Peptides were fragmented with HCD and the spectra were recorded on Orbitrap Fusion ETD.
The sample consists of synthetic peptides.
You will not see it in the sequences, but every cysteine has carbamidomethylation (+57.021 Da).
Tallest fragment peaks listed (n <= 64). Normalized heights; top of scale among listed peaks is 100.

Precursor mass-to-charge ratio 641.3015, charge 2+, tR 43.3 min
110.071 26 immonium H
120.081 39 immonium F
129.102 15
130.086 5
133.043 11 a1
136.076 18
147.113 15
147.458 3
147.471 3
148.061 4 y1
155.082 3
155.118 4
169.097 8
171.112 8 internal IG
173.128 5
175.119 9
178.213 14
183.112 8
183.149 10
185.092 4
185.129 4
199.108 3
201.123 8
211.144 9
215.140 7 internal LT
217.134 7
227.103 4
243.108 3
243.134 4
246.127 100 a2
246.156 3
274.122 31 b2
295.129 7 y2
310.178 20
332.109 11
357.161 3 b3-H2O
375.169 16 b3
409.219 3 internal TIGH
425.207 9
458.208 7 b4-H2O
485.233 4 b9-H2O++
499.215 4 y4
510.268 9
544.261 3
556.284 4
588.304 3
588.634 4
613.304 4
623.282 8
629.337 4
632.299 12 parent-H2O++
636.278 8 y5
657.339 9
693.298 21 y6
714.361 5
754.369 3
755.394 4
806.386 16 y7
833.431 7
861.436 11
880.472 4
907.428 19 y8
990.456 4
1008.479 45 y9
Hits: {"CLTTIGHFGFE": "almost certain"}
PTMs: only the fixed ones
Elemental formula: C58H84N14O17S
Specificity: one end was not made by the enzyme
Order not fixed by the main ion series: C1-L2, F8-G9